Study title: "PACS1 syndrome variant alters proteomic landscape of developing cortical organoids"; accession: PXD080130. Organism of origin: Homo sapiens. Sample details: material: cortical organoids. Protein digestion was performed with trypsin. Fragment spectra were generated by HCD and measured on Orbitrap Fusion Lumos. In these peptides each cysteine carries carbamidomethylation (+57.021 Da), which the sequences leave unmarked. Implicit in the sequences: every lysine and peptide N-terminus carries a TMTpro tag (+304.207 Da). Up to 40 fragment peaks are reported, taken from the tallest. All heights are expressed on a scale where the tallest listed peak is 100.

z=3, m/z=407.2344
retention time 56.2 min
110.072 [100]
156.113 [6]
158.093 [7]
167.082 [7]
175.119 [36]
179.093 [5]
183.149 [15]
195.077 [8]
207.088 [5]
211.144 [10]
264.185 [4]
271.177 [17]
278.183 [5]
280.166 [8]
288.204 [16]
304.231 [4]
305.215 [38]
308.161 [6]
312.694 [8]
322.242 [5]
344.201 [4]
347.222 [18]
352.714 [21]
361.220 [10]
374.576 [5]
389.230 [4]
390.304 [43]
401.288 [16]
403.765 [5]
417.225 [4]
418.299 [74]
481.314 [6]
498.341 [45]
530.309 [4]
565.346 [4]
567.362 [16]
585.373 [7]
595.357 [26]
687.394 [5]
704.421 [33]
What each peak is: y1+ (175.119), y2+ (288.204), y3+ (401.288), y4+ (498.341), b1+ (418.299), b2++ (278.183), y1-NH3+ (158.093), y2-NH3+ (271.177), y4-NH3+ (481.314), y5-H3PO4+ (567.362), y6-H3PO4+ (704.421), y6-H3PO4++ (352.714), b3-H3PO4++ (312.694), b4-H3PO4++ (361.220), a1+ (390.304), p-H3PO4+++ (374.576), int PI-CO (183.149), int PI (211.144), imm H (110.072), tag ion (305.215)
Plausible peptides:
#1 IHS[Phospho]PIIR, probability 99%
Modified residues: phosphorylation on S3
Chemical formula: C46[13C]7H92N13[15N]2O15P
Error: +0.3 ppm
Share of listed intensity explained: 79%
Protein match: Bromodomain-containing protein 4 (BRD4, O60885)
Location: 1115-1121
Neutral mass: 1218.681 Da